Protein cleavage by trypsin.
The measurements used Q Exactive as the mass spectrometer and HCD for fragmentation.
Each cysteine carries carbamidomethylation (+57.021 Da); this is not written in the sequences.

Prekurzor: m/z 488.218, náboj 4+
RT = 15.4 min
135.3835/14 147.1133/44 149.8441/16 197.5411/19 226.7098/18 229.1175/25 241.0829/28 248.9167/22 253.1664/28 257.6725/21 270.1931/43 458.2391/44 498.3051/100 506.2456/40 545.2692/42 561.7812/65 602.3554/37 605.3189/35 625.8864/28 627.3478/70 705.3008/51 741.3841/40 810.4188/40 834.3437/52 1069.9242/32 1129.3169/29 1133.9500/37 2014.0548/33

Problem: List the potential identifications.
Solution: LRIDENSCQECSSSHK (99%)

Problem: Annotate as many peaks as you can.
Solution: y1 = 147.1133, y4 = 458.2391, y5 = 545.2692, y6 = 705.3008, y7 = 834.3437, b2 = 270.1931, b4 = 498.3051, b5 = 627.3478, b6 = 741.3841, b2-NH3 = 253.1664, b7-H2O = 810.4188, internal ID = 229.1175